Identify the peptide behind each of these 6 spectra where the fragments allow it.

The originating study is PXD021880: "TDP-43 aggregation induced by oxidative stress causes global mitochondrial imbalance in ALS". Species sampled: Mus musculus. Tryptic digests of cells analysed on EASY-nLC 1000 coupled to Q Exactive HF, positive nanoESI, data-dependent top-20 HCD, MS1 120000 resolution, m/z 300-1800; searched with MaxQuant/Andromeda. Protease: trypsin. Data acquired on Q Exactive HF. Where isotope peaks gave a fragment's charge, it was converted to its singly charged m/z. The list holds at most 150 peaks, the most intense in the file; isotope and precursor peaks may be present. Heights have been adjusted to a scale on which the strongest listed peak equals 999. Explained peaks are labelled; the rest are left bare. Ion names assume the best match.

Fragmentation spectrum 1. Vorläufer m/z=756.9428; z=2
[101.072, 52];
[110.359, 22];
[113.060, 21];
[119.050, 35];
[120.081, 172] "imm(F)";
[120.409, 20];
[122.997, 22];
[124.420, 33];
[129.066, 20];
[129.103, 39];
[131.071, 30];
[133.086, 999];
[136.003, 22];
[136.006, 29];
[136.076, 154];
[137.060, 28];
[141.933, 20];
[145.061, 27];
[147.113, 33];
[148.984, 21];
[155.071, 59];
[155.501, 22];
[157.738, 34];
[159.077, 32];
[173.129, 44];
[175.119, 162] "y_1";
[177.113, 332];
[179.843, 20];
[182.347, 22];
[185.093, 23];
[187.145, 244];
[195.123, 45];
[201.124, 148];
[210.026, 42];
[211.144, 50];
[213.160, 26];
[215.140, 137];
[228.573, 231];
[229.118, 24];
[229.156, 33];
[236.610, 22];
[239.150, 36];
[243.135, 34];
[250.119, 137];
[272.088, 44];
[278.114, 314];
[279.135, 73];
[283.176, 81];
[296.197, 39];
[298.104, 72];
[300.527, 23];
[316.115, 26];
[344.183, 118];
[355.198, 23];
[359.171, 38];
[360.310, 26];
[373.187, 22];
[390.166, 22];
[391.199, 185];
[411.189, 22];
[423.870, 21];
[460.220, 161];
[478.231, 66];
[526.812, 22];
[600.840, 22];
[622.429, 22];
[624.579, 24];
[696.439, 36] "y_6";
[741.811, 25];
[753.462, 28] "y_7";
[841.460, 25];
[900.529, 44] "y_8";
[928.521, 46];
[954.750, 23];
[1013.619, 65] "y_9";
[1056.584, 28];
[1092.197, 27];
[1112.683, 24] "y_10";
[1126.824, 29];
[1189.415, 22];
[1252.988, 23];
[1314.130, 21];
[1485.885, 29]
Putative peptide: ALDTVLFGPPLLTR
Reliability: 0.75

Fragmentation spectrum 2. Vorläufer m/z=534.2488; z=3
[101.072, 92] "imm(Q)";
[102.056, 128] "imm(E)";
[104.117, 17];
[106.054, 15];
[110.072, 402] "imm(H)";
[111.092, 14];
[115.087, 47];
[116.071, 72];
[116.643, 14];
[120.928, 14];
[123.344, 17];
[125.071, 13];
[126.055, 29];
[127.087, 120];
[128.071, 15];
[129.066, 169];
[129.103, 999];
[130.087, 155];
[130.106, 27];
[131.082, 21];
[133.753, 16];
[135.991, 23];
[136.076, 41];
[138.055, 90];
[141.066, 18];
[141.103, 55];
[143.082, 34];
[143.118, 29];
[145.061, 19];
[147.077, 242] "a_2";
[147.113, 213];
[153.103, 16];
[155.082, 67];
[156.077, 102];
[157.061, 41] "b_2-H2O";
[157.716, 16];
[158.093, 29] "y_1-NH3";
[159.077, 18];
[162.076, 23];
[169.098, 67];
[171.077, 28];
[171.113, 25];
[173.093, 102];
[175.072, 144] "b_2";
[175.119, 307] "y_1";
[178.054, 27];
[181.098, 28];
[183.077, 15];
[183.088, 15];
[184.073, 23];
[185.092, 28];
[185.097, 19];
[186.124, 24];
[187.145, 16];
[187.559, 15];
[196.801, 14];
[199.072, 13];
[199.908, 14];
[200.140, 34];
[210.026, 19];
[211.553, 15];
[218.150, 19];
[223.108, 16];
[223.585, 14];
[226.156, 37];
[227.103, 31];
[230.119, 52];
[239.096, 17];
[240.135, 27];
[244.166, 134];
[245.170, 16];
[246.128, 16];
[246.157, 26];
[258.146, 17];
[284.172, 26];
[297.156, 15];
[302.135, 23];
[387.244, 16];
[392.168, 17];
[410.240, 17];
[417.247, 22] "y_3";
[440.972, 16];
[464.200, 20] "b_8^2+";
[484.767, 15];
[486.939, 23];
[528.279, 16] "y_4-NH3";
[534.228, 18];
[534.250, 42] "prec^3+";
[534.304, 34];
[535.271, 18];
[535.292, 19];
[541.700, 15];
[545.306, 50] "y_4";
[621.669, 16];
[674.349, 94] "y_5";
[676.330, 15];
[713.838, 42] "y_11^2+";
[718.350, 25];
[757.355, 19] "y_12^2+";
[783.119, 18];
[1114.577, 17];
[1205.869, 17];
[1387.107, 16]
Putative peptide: SSNSEREHEQIER
Reliability: 0.90

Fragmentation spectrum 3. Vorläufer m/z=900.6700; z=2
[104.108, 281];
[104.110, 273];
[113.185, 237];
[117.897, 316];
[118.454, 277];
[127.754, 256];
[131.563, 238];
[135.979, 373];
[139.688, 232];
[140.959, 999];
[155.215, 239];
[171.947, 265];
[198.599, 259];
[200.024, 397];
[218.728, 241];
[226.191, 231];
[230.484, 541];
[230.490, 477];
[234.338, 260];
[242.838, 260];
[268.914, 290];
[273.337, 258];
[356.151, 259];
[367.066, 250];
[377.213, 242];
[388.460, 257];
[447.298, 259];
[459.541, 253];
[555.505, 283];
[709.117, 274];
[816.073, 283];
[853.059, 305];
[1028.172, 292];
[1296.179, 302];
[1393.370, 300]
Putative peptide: no peptide assigned

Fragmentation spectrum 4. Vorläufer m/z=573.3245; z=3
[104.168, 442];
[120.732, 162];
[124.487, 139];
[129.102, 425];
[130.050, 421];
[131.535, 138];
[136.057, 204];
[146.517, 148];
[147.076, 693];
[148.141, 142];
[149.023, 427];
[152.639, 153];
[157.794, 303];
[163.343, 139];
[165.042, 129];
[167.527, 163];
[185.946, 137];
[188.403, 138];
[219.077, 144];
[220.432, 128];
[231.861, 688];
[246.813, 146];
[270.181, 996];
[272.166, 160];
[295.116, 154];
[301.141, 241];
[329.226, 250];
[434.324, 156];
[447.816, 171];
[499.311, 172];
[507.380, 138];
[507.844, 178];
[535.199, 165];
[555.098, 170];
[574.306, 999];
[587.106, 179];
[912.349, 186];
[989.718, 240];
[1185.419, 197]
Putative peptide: no peptide assigned

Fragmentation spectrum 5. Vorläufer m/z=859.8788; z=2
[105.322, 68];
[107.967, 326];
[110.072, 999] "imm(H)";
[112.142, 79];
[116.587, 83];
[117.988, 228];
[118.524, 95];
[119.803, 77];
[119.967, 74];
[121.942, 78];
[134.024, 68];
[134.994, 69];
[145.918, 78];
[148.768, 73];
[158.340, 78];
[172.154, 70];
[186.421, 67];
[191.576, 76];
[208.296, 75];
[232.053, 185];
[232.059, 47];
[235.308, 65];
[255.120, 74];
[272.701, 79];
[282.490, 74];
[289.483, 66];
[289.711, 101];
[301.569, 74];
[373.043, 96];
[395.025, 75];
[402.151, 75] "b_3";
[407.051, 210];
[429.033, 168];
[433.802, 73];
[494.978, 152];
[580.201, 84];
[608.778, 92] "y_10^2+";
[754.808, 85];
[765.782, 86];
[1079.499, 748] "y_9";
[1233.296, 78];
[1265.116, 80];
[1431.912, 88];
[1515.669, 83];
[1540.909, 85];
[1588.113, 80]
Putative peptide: (ac)-TEETHPDDDSYIVR
Reliability: 0.40

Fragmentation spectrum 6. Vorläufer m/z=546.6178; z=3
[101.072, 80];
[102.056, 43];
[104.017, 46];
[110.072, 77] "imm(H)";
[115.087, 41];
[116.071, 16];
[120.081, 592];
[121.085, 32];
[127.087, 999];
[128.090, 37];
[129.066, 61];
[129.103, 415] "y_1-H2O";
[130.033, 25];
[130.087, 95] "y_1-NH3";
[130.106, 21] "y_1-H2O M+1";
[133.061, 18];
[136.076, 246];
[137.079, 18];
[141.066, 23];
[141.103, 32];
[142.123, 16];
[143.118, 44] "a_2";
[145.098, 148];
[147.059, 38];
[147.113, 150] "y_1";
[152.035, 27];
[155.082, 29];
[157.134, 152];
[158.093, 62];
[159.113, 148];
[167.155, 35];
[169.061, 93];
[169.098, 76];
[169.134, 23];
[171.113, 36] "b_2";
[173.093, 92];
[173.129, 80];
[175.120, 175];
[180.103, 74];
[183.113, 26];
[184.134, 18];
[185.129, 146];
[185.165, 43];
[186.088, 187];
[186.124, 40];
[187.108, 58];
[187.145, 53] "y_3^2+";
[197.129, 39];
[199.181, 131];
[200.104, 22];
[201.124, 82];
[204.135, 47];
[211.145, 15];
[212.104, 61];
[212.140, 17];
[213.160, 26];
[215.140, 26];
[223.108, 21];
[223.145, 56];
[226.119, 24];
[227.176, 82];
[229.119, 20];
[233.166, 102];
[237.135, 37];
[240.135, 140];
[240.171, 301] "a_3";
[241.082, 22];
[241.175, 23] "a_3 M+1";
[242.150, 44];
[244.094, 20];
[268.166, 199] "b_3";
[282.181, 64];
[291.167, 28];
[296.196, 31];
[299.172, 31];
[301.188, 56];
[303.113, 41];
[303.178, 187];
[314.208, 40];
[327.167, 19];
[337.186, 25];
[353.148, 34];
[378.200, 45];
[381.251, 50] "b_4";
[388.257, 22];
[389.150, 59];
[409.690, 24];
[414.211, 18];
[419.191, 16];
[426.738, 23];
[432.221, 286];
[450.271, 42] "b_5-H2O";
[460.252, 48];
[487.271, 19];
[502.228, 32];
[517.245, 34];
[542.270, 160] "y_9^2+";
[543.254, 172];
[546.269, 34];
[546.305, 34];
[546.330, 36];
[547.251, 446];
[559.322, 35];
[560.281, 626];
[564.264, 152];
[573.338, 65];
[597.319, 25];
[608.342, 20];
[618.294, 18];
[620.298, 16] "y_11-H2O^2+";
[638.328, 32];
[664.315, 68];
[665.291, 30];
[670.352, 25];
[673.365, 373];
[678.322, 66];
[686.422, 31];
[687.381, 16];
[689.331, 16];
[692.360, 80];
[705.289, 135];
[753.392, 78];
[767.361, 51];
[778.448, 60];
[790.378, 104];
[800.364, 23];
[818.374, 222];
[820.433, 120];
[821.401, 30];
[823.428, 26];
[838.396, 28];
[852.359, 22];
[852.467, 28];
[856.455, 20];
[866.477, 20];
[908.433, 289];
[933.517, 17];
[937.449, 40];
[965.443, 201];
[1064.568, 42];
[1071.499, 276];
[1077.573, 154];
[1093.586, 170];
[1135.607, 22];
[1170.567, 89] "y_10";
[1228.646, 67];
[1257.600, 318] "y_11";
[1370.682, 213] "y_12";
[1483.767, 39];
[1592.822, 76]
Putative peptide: AVPLSSHDDLDDILK
Reliability: 0.95